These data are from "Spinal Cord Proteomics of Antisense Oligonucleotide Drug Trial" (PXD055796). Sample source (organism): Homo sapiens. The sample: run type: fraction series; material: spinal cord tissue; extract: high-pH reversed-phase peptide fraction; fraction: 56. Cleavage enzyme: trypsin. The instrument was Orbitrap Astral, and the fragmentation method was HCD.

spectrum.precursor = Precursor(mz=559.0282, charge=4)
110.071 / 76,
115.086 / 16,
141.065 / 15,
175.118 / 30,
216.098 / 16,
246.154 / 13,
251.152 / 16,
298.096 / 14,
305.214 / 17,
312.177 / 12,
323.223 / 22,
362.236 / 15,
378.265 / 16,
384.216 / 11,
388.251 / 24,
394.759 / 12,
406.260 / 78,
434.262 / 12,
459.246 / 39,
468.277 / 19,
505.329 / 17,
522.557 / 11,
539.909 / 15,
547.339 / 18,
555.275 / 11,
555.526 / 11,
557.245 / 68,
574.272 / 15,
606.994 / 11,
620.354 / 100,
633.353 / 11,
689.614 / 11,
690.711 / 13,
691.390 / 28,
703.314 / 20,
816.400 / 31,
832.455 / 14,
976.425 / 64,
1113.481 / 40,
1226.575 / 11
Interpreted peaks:
620.35: b3
406.26: b1
110.07: Imm-H
557.25: y8 2+
976.43: y7
1113.48: y8
459.25: y3
816.40: y6
175.12: y1
691.39: b4
703.31: y5
505.33: b2
305.21: cleaved tag
216.10: internal SQ
378.27: a1
574.27: y4
298.10: internal HC[+57.0215]
312.18: y2
1226.58: y9
Leading candidate: [+304.2071]-TVDATSQIHC[+57.0215]IEDFHR (99%)
Mods: a TMTpro tag on the N-terminus and carbamidomethylation on C10; Formula: C89[13C]7H150N26[15N]2O31S; Precursor error: -3.6 ppm; Bonds covered: 13 of 15; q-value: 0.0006